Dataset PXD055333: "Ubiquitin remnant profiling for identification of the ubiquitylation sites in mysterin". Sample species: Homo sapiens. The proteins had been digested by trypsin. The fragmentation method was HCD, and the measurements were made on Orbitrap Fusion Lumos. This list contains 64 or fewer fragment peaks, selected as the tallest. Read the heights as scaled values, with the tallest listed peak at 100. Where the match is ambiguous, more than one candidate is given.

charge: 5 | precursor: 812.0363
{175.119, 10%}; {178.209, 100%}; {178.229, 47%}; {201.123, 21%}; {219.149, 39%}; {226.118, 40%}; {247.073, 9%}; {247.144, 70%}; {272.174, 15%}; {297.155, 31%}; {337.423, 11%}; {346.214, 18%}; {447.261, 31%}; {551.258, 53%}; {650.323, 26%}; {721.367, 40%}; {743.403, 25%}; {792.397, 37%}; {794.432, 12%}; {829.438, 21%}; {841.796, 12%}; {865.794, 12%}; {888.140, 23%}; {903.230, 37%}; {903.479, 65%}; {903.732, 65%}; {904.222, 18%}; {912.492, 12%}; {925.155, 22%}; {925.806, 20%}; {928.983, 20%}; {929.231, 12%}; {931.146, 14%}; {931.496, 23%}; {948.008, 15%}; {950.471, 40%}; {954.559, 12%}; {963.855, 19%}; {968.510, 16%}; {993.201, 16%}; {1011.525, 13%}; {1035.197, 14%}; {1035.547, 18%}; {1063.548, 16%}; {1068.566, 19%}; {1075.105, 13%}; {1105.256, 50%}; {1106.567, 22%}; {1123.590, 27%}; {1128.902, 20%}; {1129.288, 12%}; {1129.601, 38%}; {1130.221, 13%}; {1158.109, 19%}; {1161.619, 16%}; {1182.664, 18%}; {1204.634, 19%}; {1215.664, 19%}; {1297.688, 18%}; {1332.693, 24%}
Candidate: VFVTPQAPLEAIQAYLAGHYRVPK[GG]QTLSAAAVFNDR [90%]
Modified residues: a diglycine remnant of ubiquitin on K24
Calculated mass: 4055.1381 Da
Bond coverage: 15 of 35
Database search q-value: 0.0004
Source protein: E3 ubiquitin-protein ligase RNF213 (RNF213, Q63HN8)
Position in protein: 1948-1983
Order not shown by the fragments: V1-F2, P5-A7, P8-L9, E10-A11, I12-Q13, A14-L16, A17-T26, S28-A29, F33-D35
Explained peaks: y1 175.119 | y4 551.258 | y5 650.323 | y6 721.367 | y7 792.397 | y9 950.471 | y10 1063.548 | y20^2 1158.109 | y23^3 888.140 | y25^3 968.510 | y27^3 1035.197 | y29^3 1105.256 | b2 247.144 | b3 346.214 | b4 447.261 | b7 743.403 | b22-NH3^2 1204.634 | a2 219.149 | int. PQA 297.155